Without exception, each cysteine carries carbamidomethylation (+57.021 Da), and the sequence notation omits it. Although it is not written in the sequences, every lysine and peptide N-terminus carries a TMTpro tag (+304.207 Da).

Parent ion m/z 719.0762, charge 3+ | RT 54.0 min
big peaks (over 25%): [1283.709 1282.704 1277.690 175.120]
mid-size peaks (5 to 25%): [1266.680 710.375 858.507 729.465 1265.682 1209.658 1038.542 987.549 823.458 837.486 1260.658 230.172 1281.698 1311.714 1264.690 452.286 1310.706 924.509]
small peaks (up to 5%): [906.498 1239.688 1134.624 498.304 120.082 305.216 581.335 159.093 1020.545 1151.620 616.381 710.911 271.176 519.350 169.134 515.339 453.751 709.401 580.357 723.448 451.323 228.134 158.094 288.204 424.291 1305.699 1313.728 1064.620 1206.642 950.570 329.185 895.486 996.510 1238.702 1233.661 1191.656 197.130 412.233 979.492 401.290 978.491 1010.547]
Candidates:
1) TIFGNLNPVWEEK (good)
Formula: C88[13C]14H157N19[15N]4O27
Theoretical neutral mass: 2154.1970 Da
Precursor error: +4.5 ppm
Explained intensity: 8%
Bonds covered: 9 of 12
Protein: Protein unc-13 homolog B (Unc13b, Q9Z1N9)
Residues: 650-662
Taxon: Mus musculus
Neutral mass: 2154.207 Da
Annotation: b5 at 837.486; F immonium at 120.082; cleaved tag at 305.216; W immonium at 159.093; b2 at 519.350; y3 at 709.401; y2 at 580.357; b4 at 723.448; y1 at 451.323; b7 at 1064.620; b6 at 950.570; y4 at 895.486

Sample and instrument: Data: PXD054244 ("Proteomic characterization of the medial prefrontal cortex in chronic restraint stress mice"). Organism of origin: Mus musculus. Sample details: material: medial prefrontal cortex. Enzyme: trypsin. Which instrument? Orbitrap Fusion Lumos.